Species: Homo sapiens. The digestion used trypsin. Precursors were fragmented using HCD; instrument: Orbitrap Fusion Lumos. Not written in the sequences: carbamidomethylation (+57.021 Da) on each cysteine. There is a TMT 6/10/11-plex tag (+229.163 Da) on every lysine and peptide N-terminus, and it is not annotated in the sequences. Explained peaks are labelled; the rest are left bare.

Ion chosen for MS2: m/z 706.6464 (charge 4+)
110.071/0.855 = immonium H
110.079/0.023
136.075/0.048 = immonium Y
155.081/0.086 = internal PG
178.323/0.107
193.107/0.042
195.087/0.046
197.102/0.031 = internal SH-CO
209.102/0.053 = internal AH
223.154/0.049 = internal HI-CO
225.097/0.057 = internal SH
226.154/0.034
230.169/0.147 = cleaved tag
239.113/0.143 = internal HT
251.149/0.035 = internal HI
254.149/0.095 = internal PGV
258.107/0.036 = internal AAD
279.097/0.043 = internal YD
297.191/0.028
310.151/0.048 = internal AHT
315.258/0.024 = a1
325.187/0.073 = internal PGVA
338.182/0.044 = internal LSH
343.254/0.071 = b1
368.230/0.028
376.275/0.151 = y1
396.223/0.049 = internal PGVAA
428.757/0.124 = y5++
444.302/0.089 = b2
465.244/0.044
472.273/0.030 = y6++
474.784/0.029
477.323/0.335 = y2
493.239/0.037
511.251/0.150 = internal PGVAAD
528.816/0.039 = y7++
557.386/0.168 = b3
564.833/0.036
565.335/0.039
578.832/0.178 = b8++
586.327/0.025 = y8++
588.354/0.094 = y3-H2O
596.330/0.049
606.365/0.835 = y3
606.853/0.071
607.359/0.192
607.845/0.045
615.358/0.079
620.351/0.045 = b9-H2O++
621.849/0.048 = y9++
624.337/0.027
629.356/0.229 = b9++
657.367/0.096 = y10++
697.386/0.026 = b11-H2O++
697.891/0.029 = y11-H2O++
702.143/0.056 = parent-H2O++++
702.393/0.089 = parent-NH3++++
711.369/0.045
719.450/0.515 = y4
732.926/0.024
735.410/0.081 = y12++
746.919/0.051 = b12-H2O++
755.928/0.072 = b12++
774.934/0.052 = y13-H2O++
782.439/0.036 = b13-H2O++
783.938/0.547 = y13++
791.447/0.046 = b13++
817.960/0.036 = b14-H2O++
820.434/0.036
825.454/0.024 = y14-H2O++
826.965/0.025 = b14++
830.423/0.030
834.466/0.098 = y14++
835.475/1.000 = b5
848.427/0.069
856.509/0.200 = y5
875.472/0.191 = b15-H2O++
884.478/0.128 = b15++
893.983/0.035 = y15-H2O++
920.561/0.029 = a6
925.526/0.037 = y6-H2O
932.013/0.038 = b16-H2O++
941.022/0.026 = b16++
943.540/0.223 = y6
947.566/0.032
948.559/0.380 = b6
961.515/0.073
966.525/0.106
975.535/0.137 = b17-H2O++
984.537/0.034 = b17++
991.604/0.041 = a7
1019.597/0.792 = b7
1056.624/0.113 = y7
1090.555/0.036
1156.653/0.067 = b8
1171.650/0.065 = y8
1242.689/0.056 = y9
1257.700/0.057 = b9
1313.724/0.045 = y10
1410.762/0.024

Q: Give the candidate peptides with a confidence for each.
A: {"LTLYDIAHTPGVAADLSHIETK": 0.99}

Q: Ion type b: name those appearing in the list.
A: b1, b2, b3, b5, b6, b7, b8, b9, b12, b13, b14, b15, b16 and b17.